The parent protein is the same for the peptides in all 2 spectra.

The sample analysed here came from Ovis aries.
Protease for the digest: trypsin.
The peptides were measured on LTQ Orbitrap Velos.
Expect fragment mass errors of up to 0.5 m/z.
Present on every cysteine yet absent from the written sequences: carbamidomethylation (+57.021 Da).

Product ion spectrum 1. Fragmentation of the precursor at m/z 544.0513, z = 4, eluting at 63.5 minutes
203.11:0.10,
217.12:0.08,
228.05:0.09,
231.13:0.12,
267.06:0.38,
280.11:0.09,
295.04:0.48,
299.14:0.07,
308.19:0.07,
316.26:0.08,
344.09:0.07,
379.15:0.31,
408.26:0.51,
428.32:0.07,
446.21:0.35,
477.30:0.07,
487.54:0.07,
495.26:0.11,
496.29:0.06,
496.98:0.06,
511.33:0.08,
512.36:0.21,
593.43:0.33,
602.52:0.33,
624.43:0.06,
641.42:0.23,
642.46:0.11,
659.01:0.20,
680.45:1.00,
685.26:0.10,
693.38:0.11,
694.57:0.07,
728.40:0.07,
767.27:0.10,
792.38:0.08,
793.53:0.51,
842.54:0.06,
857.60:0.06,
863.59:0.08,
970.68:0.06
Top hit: KTAGPSVSELIVQAVSSSKER 99%
Ion assignments: 602.52 = y11(2+); 641.42 = b7; 659.01 = y12(2+); 642.46 = b7+i; 693.38 = y6; 767.27 = y14(2+); 228.05 = b5(2+); 217.12 = y3(2+); 863.59 = y8; 792.38 = y7; 728.40 = b8; 857.60 = b9; 970.68 = b10

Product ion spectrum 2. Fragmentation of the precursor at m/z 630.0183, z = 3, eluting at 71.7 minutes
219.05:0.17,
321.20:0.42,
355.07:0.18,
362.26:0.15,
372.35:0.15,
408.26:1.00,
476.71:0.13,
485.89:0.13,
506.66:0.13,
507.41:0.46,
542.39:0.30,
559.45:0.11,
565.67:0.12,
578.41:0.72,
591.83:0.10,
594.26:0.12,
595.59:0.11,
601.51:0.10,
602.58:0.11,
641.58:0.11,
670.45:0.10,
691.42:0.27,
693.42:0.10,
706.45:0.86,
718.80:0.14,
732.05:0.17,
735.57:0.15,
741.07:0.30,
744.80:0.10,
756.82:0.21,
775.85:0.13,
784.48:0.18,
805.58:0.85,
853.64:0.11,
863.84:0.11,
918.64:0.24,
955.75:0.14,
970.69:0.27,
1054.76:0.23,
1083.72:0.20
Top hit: KTAGPSVSELIVQAVSSSK 99%
Ion assignments: 408.26 = y4; 706.45 = y7; 805.58 = y8; 578.41 = y6; 507.41 = y5; 321.20 = y3; 741.07 = b15(2+); 542.39 = b6; 691.42 = b14(2+); 970.69 = b10; 918.64 = y9; 1083.72 = b11; 784.48 = b16(2+); 732.05 = b15-H2O(2+); 485.89 = b10(2+); 641.58 = b7; 591.83 = b12(2+)

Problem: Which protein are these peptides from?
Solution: H1.1 linker histone, cluster member (H1-1, A0AC11D1V3).

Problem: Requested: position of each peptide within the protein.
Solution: KTAGPSVSELIVQAVSSSK (37-55), KTAGPSVSELIVQAVSSSKER (37-57).

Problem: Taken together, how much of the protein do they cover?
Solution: Together they cover 21 out of 218 residues (10%).